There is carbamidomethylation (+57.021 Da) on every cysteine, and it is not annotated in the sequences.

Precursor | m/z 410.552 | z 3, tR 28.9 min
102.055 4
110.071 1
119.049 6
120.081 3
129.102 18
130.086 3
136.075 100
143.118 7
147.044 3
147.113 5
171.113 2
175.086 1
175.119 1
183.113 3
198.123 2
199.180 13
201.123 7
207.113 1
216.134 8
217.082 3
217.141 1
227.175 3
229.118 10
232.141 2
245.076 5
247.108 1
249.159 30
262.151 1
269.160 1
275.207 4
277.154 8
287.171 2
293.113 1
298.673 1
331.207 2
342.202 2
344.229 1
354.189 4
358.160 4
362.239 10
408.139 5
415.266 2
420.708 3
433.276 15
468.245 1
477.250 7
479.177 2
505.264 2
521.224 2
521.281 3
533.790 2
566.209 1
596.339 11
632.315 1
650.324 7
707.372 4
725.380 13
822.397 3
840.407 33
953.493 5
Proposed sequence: YLLDEYASKK
How sure: 0.99
Runners-up: nothing close
Modifications: none
Chemical formula: C57H88N12O18
Intensity explained: 88%
Bonds covered: 9 of 9
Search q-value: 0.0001
Protein's organism: Homo sapiens
Peak annotations: imm(Y) at 136.075, y7 at 840.407, a2 at 249.159, y1-H2O at 129.102, y4 at 433.276, y6 at 725.380, int(LL-CO) at 199.180, y5 at 596.339, y3 at 362.239, int(LD) at 229.118, b2 at 277.154, int(SK) at 216.134, y8²⁺ at 477.250, int(LD-CO) at 201.123, int(DE) at 245.076, y8 at 953.493, int(DEY) at 408.139, y1 at 147.113, y2 at 275.207, y6-H2O at 707.372, y6-H2O²⁺ at 354.189, imm(E) at 102.055, int(LDE) at 358.160, y7²⁺ at 420.708, y7-H2O at 822.397, y1-NH3 at 130.086, int(LL) at 227.175, int(DE-CO) at 217.082, int(LLD) at 342.202, int(DEYA) at 479.177, int(ASK) at 287.171, b4 at 505.264, y4-H2O at 415.266, int(LDEY) at 521.224, int(SK-H2O) at 198.123, y9²⁺ at 533.790, y8-H2O²⁺ at 468.245, y5²⁺ at 298.673, y3-H2O at 344.229, int(ASK-H2O) at 269.160, y4²⁺ at 217.141, int(EY) at 293.113

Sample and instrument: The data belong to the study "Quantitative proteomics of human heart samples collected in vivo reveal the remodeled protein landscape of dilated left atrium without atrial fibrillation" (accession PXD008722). Sample from Homo sapiens. Sample details: material: right atrium biopsy; clinical group: mitral valve regurgitation; fraction: 2. The protease used was trypsin. Fragment spectra were generated by HCD and measured on Q Exactive.